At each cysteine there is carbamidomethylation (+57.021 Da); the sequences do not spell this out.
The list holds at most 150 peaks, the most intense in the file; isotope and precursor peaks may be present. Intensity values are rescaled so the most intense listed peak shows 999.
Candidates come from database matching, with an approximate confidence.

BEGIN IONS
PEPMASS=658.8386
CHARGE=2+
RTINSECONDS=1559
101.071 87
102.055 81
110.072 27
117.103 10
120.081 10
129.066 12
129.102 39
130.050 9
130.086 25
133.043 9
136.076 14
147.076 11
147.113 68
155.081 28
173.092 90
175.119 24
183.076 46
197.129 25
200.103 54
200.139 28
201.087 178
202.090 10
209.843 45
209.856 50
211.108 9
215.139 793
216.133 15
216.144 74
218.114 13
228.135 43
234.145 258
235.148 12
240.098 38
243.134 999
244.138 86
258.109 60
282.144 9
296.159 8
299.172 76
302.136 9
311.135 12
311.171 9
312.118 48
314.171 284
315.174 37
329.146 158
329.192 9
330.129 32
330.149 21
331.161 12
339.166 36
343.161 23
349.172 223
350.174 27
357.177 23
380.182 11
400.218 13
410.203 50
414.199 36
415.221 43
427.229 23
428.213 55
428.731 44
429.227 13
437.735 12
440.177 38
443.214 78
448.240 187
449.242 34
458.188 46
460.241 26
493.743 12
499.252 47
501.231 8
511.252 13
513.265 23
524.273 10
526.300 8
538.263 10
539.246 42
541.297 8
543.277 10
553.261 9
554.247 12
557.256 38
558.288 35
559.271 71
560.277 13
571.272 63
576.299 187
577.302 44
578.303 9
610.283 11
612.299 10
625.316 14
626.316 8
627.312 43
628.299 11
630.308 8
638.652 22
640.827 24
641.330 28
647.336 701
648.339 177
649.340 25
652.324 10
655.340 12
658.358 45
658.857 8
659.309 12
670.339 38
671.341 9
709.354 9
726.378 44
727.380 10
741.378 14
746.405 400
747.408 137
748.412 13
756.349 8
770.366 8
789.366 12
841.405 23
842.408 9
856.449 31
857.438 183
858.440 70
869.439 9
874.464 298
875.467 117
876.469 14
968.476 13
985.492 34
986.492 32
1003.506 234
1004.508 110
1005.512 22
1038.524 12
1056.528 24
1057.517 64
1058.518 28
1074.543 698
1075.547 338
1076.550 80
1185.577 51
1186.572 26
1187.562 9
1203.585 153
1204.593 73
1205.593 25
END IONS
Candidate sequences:
1) IEAEQVAQVDSK (99%)
Modifications: none | Calculated monoisotopic mass: 1315.6620 Da | Precursor error: +0.5 ppm | Backbone bonds with an ion: 11 of 11 | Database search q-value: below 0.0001 | Neutral mass: 1315.663 Da
Peak annotations:
101.071 Imm-Q
102.055 Imm-E
129.102 y1-H2O
130.086 y1-NH3
147.113 y1
173.092 internal EA-CO
183.076 internal EA-H2O
200.103 internal AQ
200.139 internal QV-CO
201.087 internal EA
202.090 internal EA isotope
215.139 a2
216.133 y2-H2O
216.144 a2 isotope
228.135 internal QV
234.145 y2
235.148 y2 isotope
240.098 internal EQ-H2O
243.134 b2
244.138 b2 isotope
258.109 internal EQ
296.159 b3-H2O
299.172 internal QVA
302.136 internal VDS
311.135 internal AEQ-H2O
312.118 internal EAE-H2O
314.171 b3
315.174 b3 isotope
329.146 internal AEQ
330.129 internal EAE
330.149 internal AEQ isotope
331.161 y3-H2O
339.166 internal EQV-H2O
343.161 internal QVD
349.172 y3
350.174 y3 isotope
357.177 internal EQV
414.199 internal AQVD
415.221 a4
427.229 internal QVAQ
428.213 internal AEQV
428.731 y8-H2O++
437.735 y8++
443.214 b4
448.240 y4
449.242 y4 isotope
458.188 internal EAEQ
493.743 y9-NH3++
543.277 a5
553.261 b5-H2O
554.247 b5-NH3
558.288 y5-H2O
559.271 y5-NH3
560.277 y5-NH3 isotope
571.272 b5
576.299 y5
577.302 y5 isotope
578.303 y5 2nd isotope
630.308 y6-NH3
647.336 y6
648.339 y6 isotope
649.340 y6 2nd isotope
652.324 b6-H2O
670.339 b6
671.341 b6 isotope
741.378 b7
746.405 y7
747.408 y7 isotope
748.412 y7 2nd isotope
856.449 y8-H2O
857.438 y8-NH3
858.440 y8-NH3 isotope
869.439 b8
874.464 y8
875.467 y8 isotope
876.469 y8 2nd isotope
985.492 y9-H2O
986.492 y9-H2O isotope
1003.506 y9
1004.508 y9 isotope
1005.512 y9 2nd isotope
1056.528 y10-H2O
1057.517 y10-NH3
1058.518 y10-NH3 isotope
1074.543 y10
1075.547 y10 isotope
1076.550 y10 2nd isotope
1185.577 y11-H2O
1186.572 y11-H2O isotope
1203.585 y11
1204.593 y11 isotope
1205.593 y11 2nd isotope

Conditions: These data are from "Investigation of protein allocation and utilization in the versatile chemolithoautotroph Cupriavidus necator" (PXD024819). Species of origin: Cupriavidus necator H16. Sample conditions: strain: H16 (DSM 428); genome: GCA_000009285.2; material: whole cells; setting: chemostat steady state; medium: minimal medium, ammonium limitation (fructose carbon source); dilution rate: 0.25 per hour. The proteins were cleaved with trypsin. Run on Q Exactive HF, fragmented with HCD.